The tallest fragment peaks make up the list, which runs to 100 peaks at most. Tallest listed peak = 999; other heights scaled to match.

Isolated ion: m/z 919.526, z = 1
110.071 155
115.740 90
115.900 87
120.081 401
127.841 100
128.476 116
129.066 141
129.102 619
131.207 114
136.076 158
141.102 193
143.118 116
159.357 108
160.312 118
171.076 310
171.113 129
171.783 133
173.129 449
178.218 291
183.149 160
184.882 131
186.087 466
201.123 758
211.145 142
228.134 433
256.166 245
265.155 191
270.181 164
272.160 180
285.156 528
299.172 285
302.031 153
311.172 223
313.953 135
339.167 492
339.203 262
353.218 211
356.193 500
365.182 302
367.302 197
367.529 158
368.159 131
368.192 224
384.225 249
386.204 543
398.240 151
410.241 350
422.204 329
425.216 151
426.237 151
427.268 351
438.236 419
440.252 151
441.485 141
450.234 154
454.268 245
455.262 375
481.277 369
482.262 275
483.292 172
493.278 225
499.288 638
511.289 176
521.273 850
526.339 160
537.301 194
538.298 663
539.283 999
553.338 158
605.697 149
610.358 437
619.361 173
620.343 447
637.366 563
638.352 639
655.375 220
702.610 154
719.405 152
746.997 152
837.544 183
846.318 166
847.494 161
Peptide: TVANLGVVF
Estimated probability: 99%
Competing matches: none close
Mods: none
Neutral mass: 918.519 Da
Interpreted peaks: 120.081 F immonium, 173.129 a2, 201.123 b2, 256.166 int GVV, 265.155 y2, 270.181 int LGV, 272.160 b3, 285.156 int VAN, 299.172 int ANL, 356.193 int ANLG, 368.192 b4-H2O, 384.225 int NLGV, 386.204 b4, 398.240 int VANL, 481.277 b5-H2O, 482.262 b5-NH3, 499.288 b5, 538.298 b6-H2O, 539.283 b6-NH3, 637.366 b7-H2O, 638.352 b7-NH3, 655.375 b7, 719.405 y7

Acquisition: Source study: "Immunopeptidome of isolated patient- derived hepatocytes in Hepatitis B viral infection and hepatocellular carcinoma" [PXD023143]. Sample origin: Homo sapiens. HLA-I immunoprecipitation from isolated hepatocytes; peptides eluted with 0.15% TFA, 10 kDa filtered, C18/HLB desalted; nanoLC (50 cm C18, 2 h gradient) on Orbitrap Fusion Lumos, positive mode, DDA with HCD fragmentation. Experimental condition: extract: HLA-I bound peptides (immunoprecipitation). These are peptides measured without any protease digest. Fragment spectra were generated by HCD and measured on Orbitrap Fusion Lumos.